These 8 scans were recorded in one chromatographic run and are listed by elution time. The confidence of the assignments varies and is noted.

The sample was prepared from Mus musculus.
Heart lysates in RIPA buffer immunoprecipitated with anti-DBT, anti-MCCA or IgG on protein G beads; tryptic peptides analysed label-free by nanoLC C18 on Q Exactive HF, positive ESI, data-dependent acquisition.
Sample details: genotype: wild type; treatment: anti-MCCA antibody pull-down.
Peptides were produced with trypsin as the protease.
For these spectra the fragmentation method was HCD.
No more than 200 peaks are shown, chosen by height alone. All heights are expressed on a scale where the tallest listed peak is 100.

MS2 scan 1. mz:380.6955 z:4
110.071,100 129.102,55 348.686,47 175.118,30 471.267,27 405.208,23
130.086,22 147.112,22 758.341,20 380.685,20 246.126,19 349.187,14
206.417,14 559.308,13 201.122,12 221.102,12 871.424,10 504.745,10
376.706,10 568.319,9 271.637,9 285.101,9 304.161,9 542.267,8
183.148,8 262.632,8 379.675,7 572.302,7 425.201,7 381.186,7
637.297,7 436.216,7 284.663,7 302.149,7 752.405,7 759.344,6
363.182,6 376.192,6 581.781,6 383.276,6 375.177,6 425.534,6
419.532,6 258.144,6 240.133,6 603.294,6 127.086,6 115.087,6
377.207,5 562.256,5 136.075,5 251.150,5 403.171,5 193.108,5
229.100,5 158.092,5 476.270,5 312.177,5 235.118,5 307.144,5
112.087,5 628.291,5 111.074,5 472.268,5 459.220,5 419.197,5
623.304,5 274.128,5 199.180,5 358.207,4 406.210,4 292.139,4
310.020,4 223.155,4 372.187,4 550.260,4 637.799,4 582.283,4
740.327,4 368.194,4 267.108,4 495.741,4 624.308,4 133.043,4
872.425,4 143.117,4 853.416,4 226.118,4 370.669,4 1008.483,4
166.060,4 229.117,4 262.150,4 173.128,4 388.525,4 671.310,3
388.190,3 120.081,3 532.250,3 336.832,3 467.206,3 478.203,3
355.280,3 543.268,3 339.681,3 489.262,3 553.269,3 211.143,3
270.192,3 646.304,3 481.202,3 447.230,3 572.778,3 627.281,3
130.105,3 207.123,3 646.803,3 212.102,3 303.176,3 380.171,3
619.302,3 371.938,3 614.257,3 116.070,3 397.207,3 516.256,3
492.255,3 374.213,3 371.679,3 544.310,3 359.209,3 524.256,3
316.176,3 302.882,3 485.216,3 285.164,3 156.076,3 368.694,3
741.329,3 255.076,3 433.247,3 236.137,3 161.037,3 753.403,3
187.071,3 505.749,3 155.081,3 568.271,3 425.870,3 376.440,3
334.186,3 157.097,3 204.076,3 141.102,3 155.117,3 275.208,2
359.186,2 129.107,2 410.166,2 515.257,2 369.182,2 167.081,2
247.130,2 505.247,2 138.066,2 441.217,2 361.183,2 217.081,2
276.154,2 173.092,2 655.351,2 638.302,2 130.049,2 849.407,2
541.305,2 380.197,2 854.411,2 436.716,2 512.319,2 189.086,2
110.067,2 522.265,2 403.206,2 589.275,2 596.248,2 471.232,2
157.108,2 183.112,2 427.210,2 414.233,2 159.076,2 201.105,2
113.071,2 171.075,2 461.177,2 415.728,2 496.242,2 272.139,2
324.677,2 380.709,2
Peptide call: KVEGPHLSEHTER as its M+1 isotope
Reliability: 0.99
Share of listed intensity explained: 33%; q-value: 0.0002; Residues whose order the peaks leave open: K1-V2
Peak identities: 110.071 (imm(H)), 175.118 (y(1)), 405.208 (y(3)), 758.341 (y(6)), 871.424 (y(7)), 504.745 (y(8)++), 271.637 (y(4)++), 304.161 (y(2)), 542.267 (y(4)), 262.632 (y(4)-H2O++), 637.297 (y(11)-H2O++), 436.216 (y(7)++), 759.344 (y(6) 13C), 376.192 (precursor-NH3++++), 581.781 (y(10)++), 158.092 (y(1)-NH3), 112.087 (imm(R-NH3)), 111.074 (imm(H) 13C), 406.210 (y(3) 13C), 292.139 (internal GPH), 372.187 (b(10)+++), 637.799 (y(11)-H2O++ 13C), 582.283 (y(10)++ 13C), 740.327 (y(6)-H2O), 495.741 (y(8)-H2O++), 872.425 (y(7) 13C), 853.416 (y(7)-H2O), 370.669 (y(6)-H2O++), 1008.483 (y(8)), 388.525 (y(10)+++ 13C), 671.310 (y(5)), 388.190 (y(10)+++), 336.832 (y(8)+++), 543.268 (y(4) 13C), 553.269 (y(9)++), 211.143 (b(2)-NH3), 646.304 (y(11)++), 572.778 (y(10)-H2O++), 646.803 (y(11)++ 13C), 397.207 (b(4)-NH3), 524.256 (y(4)-H2O), 741.329 (y(6)-H2O 13C), 505.749 (y(8)++ 13C2), 376.440 (precursor-NH3++++ 13C), 369.182 (y(9)+++), 505.247 (y(8)++ 13C), 638.302 (y(11)-H2O++ 13C2), 436.716 (y(7)++ 13C), 157.108 (y(1)-H2O), 427.210 (y(7)-H2O++), 414.233 (b(4)), 415.728 (b(8)-H2O++), 496.242 (y(8)-H2O++ 13C), 272.139 (y(4)++ 13C), 324.677 (b(6)++)

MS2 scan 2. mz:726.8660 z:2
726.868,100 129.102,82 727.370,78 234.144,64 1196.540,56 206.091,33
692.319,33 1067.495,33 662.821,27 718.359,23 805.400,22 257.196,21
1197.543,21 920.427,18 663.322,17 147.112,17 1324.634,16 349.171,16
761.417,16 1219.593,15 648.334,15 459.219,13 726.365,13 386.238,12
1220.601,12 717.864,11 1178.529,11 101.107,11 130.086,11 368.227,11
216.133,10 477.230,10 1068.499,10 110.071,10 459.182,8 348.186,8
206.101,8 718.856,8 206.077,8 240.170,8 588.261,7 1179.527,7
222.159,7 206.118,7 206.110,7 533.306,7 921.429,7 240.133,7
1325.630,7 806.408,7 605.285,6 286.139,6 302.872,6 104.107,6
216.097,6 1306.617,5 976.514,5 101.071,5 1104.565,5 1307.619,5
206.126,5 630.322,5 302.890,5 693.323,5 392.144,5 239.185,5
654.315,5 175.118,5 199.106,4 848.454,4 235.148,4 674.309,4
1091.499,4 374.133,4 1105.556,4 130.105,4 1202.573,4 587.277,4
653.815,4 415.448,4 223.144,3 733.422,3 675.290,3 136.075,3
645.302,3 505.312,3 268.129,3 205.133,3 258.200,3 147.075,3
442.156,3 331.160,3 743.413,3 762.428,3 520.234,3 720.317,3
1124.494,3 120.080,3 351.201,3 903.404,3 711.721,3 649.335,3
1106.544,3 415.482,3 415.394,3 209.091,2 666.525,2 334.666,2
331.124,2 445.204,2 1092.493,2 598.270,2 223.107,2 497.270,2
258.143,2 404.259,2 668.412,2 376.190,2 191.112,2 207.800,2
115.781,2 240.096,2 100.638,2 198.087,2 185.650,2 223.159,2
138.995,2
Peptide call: KKEFDISQQN(+0.98)SK
Reliability: 0.99
Error: -5.6 ppm; Share of listed intensity explained: 81%; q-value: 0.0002; Residues whose order the peaks leave open: none
Peak identities: 726.868 (precursor++), 129.102 (y(1)-H2O), 727.370 (precursor++ 13C), 234.144 (y(2)), 1196.540 (y(10)), 692.319 (y(6)), 1067.495 (y(9)), 662.821 (y(11)++), 718.359 (precursor-NH3++), 805.400 (y(7)), 257.196 (b(2)), 1197.543 (y(10) 13C), 920.427 (y(8)), 663.322 (y(11)++ 13C), 147.112 (y(1)), 1324.634 (y(11)), 349.171 (y(3)), 761.417 (b(6)), 1219.593 (b(10)), 648.334 (b(5)), 459.219 (y(4)-H2O), 386.238 (b(3)), 1220.601 (b(10) 13C), 717.864 (precursor-H2O++), 1178.529 (y(10)-H2O), 101.107 (a(1)), 130.086 (y(1)-NH3), 368.227 (b(3)-H2O), 216.133 (y(2)-H2O), 477.230 (y(4)), 1068.499 (y(9) 13C), 459.182 (internal SQQN(+0.98)), 718.856 (precursor-NH3++ 13C), 240.170 (b(2)-NH3), 588.261 (y(5)-NH3), 1179.527 (y(10)-H2O 13C), 533.306 (b(4)), 921.429 (y(8) 13C), 240.133 (internal KE-H2O), 1325.630 (y(11) 13C), 806.408 (y(7) 13C), 605.285 (y(5)), 216.097 (internal SQ), 1306.617 (b(11)), 976.514 (b(8)), 101.071 (imm(Q)), 1104.565 (b(9)), 1307.619 (b(11) 13C), 630.322 (b(5)-H2O), 693.323 (y(6) 13C), 392.144 (internal EFD), 239.185 (b(2)-H2O), 654.315 (b(11)++ 13C), 848.454 (b(7)), 235.148 (y(2) 13C), 674.309 (y(6)-H2O), 374.133 (internal EFD-H2O), 130.105 (y(1)-H2O 13C), 1202.573 (b(10)-NH3), 587.277 (y(5)-H2O), 653.815 (b(11)++), 733.422 (a(6)), 675.290 (y(6)-NH3), 645.302 (b(11)-NH3++), 505.312 (a(4)), 258.200 (b(2) 13C), 331.160 (y(3)-H2O), 743.413 (b(6)-H2O), 762.428 (b(6) 13C), 120.080 (imm(F)), 903.404 (y(8)-NH3), 649.335 (b(5) 13C), 331.124 (internal QN(+0.98)S), 258.143 (internal KE), 198.087 (internal SQ-H2O)

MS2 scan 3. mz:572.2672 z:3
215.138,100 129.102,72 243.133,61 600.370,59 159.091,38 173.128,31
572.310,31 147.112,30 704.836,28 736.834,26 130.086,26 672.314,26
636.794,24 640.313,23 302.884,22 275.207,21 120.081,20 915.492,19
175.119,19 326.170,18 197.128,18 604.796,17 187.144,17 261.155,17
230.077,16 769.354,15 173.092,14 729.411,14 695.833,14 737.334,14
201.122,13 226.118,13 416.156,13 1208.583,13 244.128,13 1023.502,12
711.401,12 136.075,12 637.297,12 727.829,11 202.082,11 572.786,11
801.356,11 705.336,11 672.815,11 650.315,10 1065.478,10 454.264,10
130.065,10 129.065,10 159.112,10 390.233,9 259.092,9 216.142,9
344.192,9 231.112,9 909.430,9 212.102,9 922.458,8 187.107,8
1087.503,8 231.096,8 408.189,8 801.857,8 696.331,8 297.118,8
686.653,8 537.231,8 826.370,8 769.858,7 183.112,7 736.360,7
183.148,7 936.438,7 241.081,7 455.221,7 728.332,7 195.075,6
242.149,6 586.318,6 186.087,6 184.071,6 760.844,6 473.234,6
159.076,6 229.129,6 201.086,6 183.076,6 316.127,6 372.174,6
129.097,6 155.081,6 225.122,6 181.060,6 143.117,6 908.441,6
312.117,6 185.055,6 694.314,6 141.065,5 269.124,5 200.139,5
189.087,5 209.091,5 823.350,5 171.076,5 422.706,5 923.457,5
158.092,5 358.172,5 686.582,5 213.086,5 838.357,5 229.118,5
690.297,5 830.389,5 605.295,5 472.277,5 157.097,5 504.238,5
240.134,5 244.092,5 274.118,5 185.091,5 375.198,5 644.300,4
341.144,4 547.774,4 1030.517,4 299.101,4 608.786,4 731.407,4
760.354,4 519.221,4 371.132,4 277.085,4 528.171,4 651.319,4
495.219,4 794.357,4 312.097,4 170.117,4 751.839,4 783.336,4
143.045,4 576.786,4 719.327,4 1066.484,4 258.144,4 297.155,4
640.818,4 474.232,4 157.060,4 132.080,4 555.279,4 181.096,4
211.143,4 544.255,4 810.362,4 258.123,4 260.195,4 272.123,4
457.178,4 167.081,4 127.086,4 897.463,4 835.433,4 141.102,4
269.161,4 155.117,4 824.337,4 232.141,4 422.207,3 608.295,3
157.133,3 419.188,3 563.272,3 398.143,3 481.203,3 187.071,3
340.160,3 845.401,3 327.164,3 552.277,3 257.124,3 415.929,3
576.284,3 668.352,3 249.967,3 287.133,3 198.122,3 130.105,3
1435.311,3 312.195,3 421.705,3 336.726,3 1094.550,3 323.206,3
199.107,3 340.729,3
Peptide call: no confident match

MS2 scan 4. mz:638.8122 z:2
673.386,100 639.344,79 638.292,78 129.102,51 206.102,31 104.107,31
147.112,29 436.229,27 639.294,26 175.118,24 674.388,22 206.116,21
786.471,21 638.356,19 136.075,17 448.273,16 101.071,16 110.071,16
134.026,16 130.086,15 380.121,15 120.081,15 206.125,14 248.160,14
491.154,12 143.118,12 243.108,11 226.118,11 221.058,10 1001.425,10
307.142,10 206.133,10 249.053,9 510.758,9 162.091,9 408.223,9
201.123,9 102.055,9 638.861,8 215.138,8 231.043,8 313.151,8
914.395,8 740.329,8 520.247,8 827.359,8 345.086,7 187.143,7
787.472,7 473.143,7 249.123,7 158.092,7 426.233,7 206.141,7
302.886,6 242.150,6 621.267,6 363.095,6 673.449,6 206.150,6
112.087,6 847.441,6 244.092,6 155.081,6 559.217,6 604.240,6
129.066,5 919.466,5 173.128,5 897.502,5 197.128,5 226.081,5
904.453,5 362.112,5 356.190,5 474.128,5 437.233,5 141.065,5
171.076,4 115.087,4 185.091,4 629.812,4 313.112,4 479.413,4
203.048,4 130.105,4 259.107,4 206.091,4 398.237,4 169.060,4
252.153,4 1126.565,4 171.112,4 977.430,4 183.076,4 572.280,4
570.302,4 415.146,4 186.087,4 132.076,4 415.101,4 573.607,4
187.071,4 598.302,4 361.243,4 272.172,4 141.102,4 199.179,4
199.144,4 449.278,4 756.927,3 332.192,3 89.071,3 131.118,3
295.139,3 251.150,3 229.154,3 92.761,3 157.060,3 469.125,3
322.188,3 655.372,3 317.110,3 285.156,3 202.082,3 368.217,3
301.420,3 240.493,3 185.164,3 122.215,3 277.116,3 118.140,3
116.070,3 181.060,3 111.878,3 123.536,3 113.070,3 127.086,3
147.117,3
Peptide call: C(+57.02)SN(+0.98)QLPQSITK
Reliability: 0.35
Runners-up: C(+57.02)SNQ(+0.98)LPQSITK, probability 0.05
Peak identities (top candidate): 673.386 (y(6)), 129.102 (y(1)-H2O), 147.112 (y(1)), 674.388 (y(6) 13C), 786.471 (y(7)), 448.273 (y(4)), 101.071 (imm(Q)), 130.086 (y(1)-NH3), 248.160 (y(2)), 491.154 (b(4)), 313.151 (internal PQS), 345.086 (b(3)-H2O), 787.472 (y(7) 13C), 473.143 (b(4)-H2O), 426.233 (internal LPQS), 363.095 (b(3)), 604.240 (b(5)), 897.502 (y(8)-NH3), 474.128 (b(4)-NH3), 629.812 (precursor-H2O++), 130.105 (y(1)-H2O 13C), 361.243 (y(3)), 449.278 (y(4) 13C), 295.139 (internal PQS-H2O), 655.372 (y(6)-H2O)

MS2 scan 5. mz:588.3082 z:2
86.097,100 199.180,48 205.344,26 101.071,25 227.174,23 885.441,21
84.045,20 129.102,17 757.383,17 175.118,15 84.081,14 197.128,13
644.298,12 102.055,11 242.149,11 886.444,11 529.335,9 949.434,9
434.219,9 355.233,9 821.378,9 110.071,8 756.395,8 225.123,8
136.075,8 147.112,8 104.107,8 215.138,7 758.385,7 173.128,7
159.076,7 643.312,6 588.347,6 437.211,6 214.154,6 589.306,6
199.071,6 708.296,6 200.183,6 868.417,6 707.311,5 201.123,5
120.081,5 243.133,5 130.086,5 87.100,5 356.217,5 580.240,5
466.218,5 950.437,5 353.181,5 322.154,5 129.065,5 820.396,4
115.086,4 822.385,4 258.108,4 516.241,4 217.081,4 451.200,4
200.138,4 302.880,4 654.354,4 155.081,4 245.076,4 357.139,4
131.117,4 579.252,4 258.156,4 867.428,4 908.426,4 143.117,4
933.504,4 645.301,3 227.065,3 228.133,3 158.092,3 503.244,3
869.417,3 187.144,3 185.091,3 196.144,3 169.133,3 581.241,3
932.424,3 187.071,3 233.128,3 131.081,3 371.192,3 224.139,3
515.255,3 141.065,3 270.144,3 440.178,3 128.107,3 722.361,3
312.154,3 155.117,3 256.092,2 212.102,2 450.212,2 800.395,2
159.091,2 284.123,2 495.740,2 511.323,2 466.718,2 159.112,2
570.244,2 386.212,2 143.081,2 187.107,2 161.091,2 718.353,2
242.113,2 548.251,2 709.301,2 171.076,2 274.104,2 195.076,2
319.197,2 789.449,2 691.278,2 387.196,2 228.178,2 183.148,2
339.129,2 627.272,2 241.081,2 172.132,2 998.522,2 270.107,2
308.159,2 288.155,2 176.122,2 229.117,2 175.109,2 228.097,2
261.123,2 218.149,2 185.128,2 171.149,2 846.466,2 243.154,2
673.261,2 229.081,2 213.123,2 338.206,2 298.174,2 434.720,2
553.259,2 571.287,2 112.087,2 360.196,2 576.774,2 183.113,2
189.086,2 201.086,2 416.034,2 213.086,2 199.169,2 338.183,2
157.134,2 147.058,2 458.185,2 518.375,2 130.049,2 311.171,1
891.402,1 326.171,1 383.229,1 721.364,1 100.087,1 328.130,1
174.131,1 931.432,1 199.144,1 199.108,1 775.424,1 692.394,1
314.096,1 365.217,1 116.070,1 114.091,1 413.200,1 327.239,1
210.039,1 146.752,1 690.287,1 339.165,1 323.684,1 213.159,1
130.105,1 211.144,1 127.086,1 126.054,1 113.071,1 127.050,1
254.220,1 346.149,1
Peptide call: LLQLQEQ(+0.98)M(+15.99)R
Reliability: 0.45
Runners-up: LLQLQ(+0.98)EQM(+15.99)R, probability 0.35; LLQ(+0.98)LQEQM(+15.99)R, probability 0.20
Peak identities (top candidate): 86.097 (imm(L/I)), 199.180 (a(2)), 101.071 (imm(Q)), 227.174 (b(2)), 885.441 (y(7)-CH4SO), 84.045 (imm(E-H2O)), 757.383 (y(6)-CH4SO), 175.118 (y(1)), 644.298 (y(5)-CH4SO), 102.055 (imm(E)), 886.444 (y(7)-CH4SO 13C), 949.434 (y(7)), 355.233 (b(3)), 821.378 (y(6)), 758.385 (y(6)-CH4SO 13C), 708.296 (y(5)), 200.183 (a(2) 13C), 87.100 (imm(L/I) 13C), 580.240 (y(4)), 466.218 (y(7)-H2O++), 950.437 (y(7) 13C), 353.181 (internal LQE-H2O), 322.154 (y(2)), 822.385 (y(6) 13C), 516.241 (y(4)-CH4SO), 451.200 (y(3)), 258.156 (y(2)-CH4SO), 645.301 (y(5)-CH4SO 13C), 158.092 (y(1)-NH3), 581.241 (y(4) 13C), 371.192 (internal LQE), 466.718 (y(7)-H2O++ 13C), 709.301 (y(5) 13C), 691.278 (y(5)-NH3), 387.196 (y(3)-CH4SO), 228.178 (b(2) 13C), 998.522 (y(8)-CH4SO), 176.122 (y(1) 13C), 338.206 (b(3)-NH3), 112.087 (imm(R-NH3)), 931.432 (y(7)-H2O), 327.239 (a(3)), 690.287 (y(5)-H2O)

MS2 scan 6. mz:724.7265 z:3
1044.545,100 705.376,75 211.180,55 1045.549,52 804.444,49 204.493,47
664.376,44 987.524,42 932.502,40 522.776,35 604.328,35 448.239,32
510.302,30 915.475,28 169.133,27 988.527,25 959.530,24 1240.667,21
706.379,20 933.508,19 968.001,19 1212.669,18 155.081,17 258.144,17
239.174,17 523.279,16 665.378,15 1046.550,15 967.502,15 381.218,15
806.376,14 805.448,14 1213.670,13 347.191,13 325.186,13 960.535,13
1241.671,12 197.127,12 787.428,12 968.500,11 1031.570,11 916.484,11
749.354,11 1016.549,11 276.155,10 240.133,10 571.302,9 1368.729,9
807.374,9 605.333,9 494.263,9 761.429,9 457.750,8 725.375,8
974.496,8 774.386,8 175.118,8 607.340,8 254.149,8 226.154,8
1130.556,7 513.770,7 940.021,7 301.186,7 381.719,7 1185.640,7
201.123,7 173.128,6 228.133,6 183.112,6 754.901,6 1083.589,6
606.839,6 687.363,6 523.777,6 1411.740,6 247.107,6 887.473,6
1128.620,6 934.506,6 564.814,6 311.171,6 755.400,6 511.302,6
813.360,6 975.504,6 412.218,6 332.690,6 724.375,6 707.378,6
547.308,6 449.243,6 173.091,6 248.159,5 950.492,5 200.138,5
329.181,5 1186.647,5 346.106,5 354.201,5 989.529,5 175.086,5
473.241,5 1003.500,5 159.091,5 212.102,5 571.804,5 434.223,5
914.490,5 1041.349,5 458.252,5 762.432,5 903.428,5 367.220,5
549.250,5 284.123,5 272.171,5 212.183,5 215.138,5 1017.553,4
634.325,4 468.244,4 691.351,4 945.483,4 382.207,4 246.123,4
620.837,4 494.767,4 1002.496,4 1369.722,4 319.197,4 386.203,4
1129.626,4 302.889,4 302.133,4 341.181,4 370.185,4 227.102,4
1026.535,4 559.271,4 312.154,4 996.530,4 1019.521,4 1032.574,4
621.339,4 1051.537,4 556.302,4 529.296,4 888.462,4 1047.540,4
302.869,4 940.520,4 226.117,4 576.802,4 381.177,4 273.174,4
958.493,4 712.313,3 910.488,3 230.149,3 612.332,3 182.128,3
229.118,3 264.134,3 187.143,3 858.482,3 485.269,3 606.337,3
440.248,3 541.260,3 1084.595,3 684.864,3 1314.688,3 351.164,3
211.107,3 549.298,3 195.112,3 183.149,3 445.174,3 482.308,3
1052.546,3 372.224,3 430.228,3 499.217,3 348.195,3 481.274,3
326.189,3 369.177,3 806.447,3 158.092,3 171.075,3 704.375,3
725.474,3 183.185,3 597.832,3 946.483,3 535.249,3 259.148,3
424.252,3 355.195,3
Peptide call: (+26.02)-VLDRPGPPEGPVQVTGVTAEK
Reliability: 0.65
Peak identities: 1044.545 (b(10)), 705.376 (y(7)), 211.180 (a(2)), 1045.549 (b(10) 13C), 804.444 (y(8)), 664.376 (b(6)), 987.524 (b(9)), 932.502 (y(9)), 522.776 (b(10)++), 604.328 (y(6)), 448.239 (y(4)), 510.302 (b(4)), 915.475 (y(9)-NH3), 169.133 (internal PV-CO), 988.527 (b(9) 13C), 959.530 (a(9)), 1240.667 (b(12)), 706.379 (y(7) 13C), 933.508 (y(9) 13C), 968.001 (y(19)++ 13C), 1212.669 (a(12)), 155.081 (internal PG), 258.144 (y(2)-H2O), 239.174 (b(2)), 523.279 (b(10)++ 13C), 665.378 (b(6) 13C), 1046.550 (b(10) 13C2), 967.502 (y(19)++), 381.218 (b(7)++), 805.448 (y(8) 13C), 1213.670 (a(12) 13C), 347.191 (y(3)), 325.186 (internal PVQ), 960.535 (a(9) 13C), 1241.671 (b(12) 13C), 197.127 (internal PV), 968.500 (y(19)++ 13C2), 1031.570 (y(10)), 916.484 (y(9)-NH3 13C), 1016.549 (a(10)), 276.155 (y(2)), 571.302 (b(11)++), 1368.729 (b(13)), 605.333 (y(6) 13C), 494.263 (b(9)++), 761.429 (b(7)), 457.750 (y(9)-H2O++), 254.149 (internal GPV), 513.770 (b(10)-H2O++), 381.719 (b(7)++ 13C), 1185.640 (y(12)), 201.123 (internal VT), 173.128 (internal VT-CO), 228.133 (internal VQ), 183.112 (internal VT-H2O), 754.901 (y(15)++), 687.363 (y(7)-H2O), 523.777 (b(10)++ 13C2), 1411.740 (y(14)), 1128.620 (y(11)), 934.506 (y(9) 13C2), 564.814 (y(11)++), 755.400 (y(15)++ 13C), 511.302 (b(4) 13C), 332.690 (b(6)++), 707.378 (y(7) 13C2), 547.308 (y(5)), 449.243 (y(4) 13C), 173.091 (internal TA), 200.138 (internal VQ-CO), 329.181 (y(3)-H2O), 1186.647 (y(12) 13C), 354.201 (b(3)), 989.529 (b(9) 13C2), 571.804 (b(11)++ 13C), 914.490 (y(9)-H2O), 458.252 (y(9)-H2O++ 13C), 762.432 (b(7) 13C), 284.123 (internal PEG), 212.183 (a(2) 13C), 1017.553 (a(10) 13C), 382.207 (internal GPVQ), 620.837 (b(12)++), 494.767 (b(9)++ 13C), 1369.722 (b(13) 13C), 386.203 (internal QVTG), 1129.626 (y(11) 13C), 302.133 (internal TAE), 227.102 (internal PE), 1026.535 (b(10)-H2O), 1032.574 (y(10) 13C), 621.339 (b(12)++ 13C), 556.302 (y(11)-NH3++), 529.296 (y(5)-H2O), 381.177 (internal GPPE), 958.493 (y(19)-H2O++), 229.118 (internal LD), 858.482 (b(8)), 606.337 (y(6) 13C2), 684.864 (b(13)++), 1314.688 (y(13)), 195.112 (internal PP), 482.308 (a(4)), 430.228 (y(4)-H2O), 348.195 (y(3) 13C), 326.189 (internal PVQ 13C), 806.447 (y(8) 13C2), 535.249 (internal PGPPEG), 259.148 (y(2)-H2O 13C), 424.252 (internal PVQV)

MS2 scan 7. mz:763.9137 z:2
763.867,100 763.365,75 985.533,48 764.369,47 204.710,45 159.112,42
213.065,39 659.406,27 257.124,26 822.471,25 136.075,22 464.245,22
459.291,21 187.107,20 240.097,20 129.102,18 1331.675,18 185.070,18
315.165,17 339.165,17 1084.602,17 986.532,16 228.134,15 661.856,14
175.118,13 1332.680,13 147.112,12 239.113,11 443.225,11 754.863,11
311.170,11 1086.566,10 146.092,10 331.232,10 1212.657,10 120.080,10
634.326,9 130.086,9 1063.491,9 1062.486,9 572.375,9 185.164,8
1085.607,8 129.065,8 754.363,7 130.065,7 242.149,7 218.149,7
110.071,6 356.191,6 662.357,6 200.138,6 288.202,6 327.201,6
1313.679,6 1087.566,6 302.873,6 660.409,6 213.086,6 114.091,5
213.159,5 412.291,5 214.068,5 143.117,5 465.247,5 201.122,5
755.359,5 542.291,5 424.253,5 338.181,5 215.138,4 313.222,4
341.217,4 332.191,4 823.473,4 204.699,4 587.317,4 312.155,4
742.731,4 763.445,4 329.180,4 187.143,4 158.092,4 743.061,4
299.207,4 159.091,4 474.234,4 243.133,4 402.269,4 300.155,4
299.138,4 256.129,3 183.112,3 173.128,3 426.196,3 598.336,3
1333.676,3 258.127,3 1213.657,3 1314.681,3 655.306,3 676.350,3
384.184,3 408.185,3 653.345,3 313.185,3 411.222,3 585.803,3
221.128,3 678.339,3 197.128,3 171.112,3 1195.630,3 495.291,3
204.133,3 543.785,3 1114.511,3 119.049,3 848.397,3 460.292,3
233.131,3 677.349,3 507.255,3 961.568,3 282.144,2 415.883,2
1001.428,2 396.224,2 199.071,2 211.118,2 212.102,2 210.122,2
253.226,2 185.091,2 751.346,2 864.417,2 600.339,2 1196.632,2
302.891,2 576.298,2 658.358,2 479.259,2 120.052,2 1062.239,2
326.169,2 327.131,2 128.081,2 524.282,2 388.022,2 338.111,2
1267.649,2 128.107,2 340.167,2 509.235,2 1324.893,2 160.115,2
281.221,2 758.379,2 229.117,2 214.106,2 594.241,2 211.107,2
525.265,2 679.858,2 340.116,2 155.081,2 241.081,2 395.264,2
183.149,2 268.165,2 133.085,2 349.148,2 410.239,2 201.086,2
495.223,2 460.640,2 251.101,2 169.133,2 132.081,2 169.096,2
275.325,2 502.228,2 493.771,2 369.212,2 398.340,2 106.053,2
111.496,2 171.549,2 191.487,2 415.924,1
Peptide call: SVQQVYYSIGALAK
Reliability: 0.99
Error: -0.8 ppm; Share of listed intensity explained: 32%; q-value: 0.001; Residues whose order the peaks leave open: S1-V2
Peak identities: 985.533 (y(9)), 159.112 (a(2)), 659.406 (y(7)), 822.471 (y(8)), 136.075 (imm(Y)), 459.291 (y(5)), 187.107 (b(2)), 129.102 (y(1)-H2O), 315.165 (b(3)), 1084.602 (y(10)), 986.532 (y(9) 13C), 661.856 (y(12)-H2O++), 147.112 (y(1)), 443.225 (b(4)), 331.232 (y(3)), 1212.657 (y(11)), 130.086 (y(1)-NH3), 572.375 (y(6)), 1085.607 (y(10) 13C), 242.149 (internal IGA), 218.149 (y(2)), 356.191 (internal VQQ), 662.357 (y(12)-H2O++ 13C), 200.138 (y(2)-H2O), 660.409 (y(7) 13C), 201.122 (y(2)-NH3), 542.291 (b(5)), 313.222 (y(3)-H2O), 823.473 (y(8) 13C), 329.180 (internal SIGA), 402.269 (y(4)), 426.196 (b(4)-NH3), 1213.657 (y(11) 13C), 313.185 (internal GALA), 1195.630 (y(11)-NH3), 460.292 (y(5) 13C), 1196.632 (y(11)-NH3 13C), 524.282 (b(5)-H2O), 160.115 (a(2) 13C), 525.265 (b(5)-NH3), 169.096 (b(2)-H2O)

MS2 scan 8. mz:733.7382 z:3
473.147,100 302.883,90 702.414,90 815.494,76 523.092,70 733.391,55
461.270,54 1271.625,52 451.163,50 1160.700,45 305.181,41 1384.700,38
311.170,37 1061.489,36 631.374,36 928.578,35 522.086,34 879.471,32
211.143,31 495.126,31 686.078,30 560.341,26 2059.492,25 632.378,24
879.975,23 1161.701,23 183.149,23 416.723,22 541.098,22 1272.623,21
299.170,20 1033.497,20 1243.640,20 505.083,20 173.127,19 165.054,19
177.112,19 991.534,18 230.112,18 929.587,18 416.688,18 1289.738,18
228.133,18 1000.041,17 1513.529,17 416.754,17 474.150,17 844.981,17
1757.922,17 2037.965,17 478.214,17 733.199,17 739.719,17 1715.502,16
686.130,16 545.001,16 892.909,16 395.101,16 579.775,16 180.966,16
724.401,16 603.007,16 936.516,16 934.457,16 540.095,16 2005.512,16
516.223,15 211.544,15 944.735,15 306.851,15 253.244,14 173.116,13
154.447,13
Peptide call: VTQLASYFEPLILAAVGVASK with a sodium ion in place of a proton (+21.982 Da) (unlocalised)
Reliability: 0.90
Peak identities: 702.414 (y(8)), 815.494 (y(9)), 461.270 (y(5)), 1271.625 (b(11)), 305.181 (y(3)), 1384.700 (b(12)), 311.170 (b(3)-H2O), 1061.489 (b(9)), 631.374 (y(7)), 928.578 (y(10)), 879.471 (y(17)++), 560.341 (y(6)), 632.378 (y(7) 13C), 879.975 (y(17)++ 13C), 1272.623 (b(11) 13C), 299.170 (internal AAVG), 1033.497 (a(9)), 173.127 (a(2)), 991.534 (y(19)-NH3++), 929.587 (y(10) 13C), 1289.738 (y(13)), 228.133 (internal AVG), 1000.041 (y(19)++), 1757.922 (y(17))